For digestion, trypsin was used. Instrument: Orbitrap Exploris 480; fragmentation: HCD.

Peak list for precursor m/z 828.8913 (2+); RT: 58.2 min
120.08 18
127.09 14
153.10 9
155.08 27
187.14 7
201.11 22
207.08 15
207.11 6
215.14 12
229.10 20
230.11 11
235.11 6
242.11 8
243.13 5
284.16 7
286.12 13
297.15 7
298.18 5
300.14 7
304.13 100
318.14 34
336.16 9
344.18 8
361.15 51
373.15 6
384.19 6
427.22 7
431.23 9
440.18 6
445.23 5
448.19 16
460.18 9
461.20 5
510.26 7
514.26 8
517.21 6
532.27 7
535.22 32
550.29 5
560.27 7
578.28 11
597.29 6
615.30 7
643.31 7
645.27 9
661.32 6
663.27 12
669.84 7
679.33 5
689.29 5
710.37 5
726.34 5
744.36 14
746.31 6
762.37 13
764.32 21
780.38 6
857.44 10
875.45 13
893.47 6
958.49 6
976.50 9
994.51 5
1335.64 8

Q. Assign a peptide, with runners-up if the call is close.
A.
- FSTLETTLTQSSGPMG: firm

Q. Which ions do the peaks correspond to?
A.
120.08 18 Imm-F
127.09 14 internal GP-CO
153.10 9 ?
155.08 27 internal GP
187.14 7 internal TL-CO
201.11 22 internal PM-CO
207.08 15 y2
207.11 6 a2
215.14 12 internal TL
229.10 20 internal PM
230.11 11 internal TQ
235.11 6 b2
242.11 8 internal SGP
243.13 5 internal LE
284.16 7 ?
286.12 13 y3-H2O
297.15 7 ?
298.18 5 ?
300.14 7 ?
304.13 100 y3
318.14 34 b3-H2O
336.16 9 b3
344.18 8 internal TLE
361.15 51 y4
373.15 6 internal SGPM
384.19 6 ?
427.22 7 ?
431.23 9 b4-H2O
440.18 6 ?
445.23 5 internal TLET
448.19 16 y5
460.18 9 ?
461.20 5 ?
510.26 7 ?
514.26 8 ?
517.21 6 y6-H2O
532.27 7 ?
535.22 32 y6
550.29 5 a5
560.27 7 b5-H2O
578.28 11 b5
597.29 6 ?
615.30 7 ?
643.31 7 ?
645.27 9 y7-H2O
661.32 6 b6-H2O
663.27 12 y7
669.84 7 ?
679.33 5 b6
689.29 5 ?
710.37 5 ?
726.34 5 ?
744.36 14 ?
746.31 6 y8-H2O
762.37 13 b7-H2O
764.32 21 y8
780.38 6 b7
857.44 10 ?
875.45 13 b8-H2O
893.47 6 b8
958.49 6 ?
976.50 9 b9-H2O
994.51 5 b9
1335.64 8 b13-H2O

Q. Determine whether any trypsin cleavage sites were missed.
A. No, none.

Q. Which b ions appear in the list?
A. b2, b3, b5, b6, b7, b8 and b9.

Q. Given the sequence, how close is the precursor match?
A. Theory gives m/z 828.8929; the error is then -1.9 ppm.

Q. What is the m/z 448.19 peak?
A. The peak at m/z 448.19 belongs to y5, i.e. the last 5 residues (SGPMG), charge 1+.